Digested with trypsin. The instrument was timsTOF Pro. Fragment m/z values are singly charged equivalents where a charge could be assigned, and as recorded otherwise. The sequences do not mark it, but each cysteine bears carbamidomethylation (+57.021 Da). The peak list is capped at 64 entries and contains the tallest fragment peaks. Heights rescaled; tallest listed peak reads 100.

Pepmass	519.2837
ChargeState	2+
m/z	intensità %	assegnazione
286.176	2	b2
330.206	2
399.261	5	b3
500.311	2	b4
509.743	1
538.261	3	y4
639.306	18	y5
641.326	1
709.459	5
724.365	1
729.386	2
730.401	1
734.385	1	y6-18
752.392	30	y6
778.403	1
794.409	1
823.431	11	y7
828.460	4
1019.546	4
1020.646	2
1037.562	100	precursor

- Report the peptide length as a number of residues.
  Number of residues: 8.

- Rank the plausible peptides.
  K(+86.04)ALTSFER
Conf.: strong, 90%

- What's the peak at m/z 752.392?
  Peak m/z 752.392 -> y6: the last 6 residues (LTSFER), charge 1+.

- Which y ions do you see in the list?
  y4, y5, y6 and y7.

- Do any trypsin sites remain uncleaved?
  Count: 0.

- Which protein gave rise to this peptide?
  Trifunctional enzyme subunit alpha, mitochondrial (Hadha, Q8BMS1), residues 415 to 422.